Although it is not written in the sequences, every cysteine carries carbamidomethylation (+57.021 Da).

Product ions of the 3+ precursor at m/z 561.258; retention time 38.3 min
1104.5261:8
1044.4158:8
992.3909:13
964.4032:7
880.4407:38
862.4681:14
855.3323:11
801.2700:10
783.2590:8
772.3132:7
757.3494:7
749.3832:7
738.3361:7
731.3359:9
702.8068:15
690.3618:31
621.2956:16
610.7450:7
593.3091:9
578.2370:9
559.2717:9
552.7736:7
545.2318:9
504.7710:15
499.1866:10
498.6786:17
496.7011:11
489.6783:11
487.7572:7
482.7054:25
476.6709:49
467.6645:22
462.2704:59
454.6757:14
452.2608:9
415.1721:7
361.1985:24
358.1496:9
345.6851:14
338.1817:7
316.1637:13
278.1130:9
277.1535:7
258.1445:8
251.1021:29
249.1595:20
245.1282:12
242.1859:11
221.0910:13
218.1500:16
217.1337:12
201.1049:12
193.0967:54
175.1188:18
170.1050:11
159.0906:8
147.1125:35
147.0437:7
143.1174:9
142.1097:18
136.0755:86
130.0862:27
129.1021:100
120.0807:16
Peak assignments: 120.0807 = F immonium, 129.1021 = y1-H2O, 130.0862 = y1-NH3, 136.0755 = Y immonium, 147.1125 = y1, 193.0967 = a2, 217.1337 = int(PF-CO), 218.1500 = y2, 221.0910 = b2, 245.1282 = int(PF), 278.1130 = b3, 316.1637 = int(PFA), 345.6851 = y6 2+, 358.1496 = int(GYH), 415.1721 = int(GYHG), 462.2704 = y4, 496.7011 = b9 2+, 545.2318 = b10 2+, 552.7736 = y10 2+, 578.2370 = b5, 593.3091 = y5, 610.7450 = b11 2+, 621.2956 = y11 2+, 690.3618 = y6, 731.3359 = y13 2+, 855.3323 = b8, 964.4032 = a9, 992.3909 = b9, 1104.5261 = y10
Peptide: GYGYHGYGHPMPFAK, 0.99
Modifications: none
Chemical formula: C80H104N20O19S
Calculated monoisotopic mass: 1680.7507 Da
Backbone bonds with an ion: 10 of 14
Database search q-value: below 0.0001
Observed mass: 1680.752 Da

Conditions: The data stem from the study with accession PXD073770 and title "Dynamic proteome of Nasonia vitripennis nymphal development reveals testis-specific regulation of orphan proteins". Sample from Nasonia vitripennis. The digest was prepared with trypsin. MS used: Q Exactive HF.